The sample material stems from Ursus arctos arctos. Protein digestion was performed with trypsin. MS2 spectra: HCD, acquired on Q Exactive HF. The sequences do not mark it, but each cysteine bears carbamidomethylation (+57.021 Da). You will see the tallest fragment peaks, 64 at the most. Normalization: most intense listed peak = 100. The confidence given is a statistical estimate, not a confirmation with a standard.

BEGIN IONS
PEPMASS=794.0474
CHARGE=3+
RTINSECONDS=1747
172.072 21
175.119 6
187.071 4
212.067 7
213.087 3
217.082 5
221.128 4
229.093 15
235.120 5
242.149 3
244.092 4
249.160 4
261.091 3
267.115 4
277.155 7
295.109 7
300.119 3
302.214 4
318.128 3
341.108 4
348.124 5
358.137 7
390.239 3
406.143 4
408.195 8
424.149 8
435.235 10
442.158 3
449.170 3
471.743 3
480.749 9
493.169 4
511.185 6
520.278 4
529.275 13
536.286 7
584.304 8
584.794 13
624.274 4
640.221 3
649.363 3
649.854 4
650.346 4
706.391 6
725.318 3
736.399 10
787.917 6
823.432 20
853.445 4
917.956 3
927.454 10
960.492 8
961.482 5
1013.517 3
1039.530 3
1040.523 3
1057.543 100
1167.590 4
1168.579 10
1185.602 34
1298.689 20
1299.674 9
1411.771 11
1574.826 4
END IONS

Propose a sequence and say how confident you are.
NGGETSEMYLIQPHSSITPYR
Reliability: near certain

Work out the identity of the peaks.
172.07 -> b2, 175.12 -> y1, 187.07 -> int GE, 212.07 -> b3-NH3, 217.08 -> int SE, 229.09 -> b3, 235.12 -> int PH, 242.15 -> int IQ, 244.09 -> int GGE, 249.16 -> int YL-CO, 261.09 -> int EM, 267.12 -> int MY-CO, 277.16 -> int YL, 295.11 -> int MY, 300.12 -> int ETS-H2O, 318.13 -> int ETS, 341.11 -> b4-NH3, 348.12 -> int SEM, 358.14 -> b4, 390.24 -> int YLI, 408.20 -> int MYL, 435.24 -> y3, 442.16 -> b5-NH3, 449.17 -> int TSEM, 471.74 -> y8-H2O 2+, 480.75 -> y8 2+, 511.19 -> int SEMY, 529.28 -> y9 2+, 536.29 -> y4, 584.30 -> y10-H2O 2+, 584.79 -> y10-NH3 2+, 649.36 -> y5, 706.39 -> y12 2+, 736.40 -> y6, 787.92 -> y13 2+, 823.43 -> y7, 853.45 -> y14 2+, 917.96 -> y15 2+, 960.49 -> y8, 961.48 -> y16 2+, 1039.53 -> y9-H2O, 1040.52 -> y9-NH3, 1057.54 -> y9, 1167.59 -> y10-H2O, 1168.58 -> y10-NH3, 1185.60 -> y10, 1298.69 -> y11, 1411.77 -> y12, 1574.83 -> y13

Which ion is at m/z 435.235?
You are looking at y3 at m/z 435.235, which corresponds to the last 3 residues (PYR), charge 1+.

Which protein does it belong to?
Fibrinogen beta chain (FGB, A0A452RFN2, Ursus americanus), residues 28 to 48 (other genes whose proteins hold it: 1).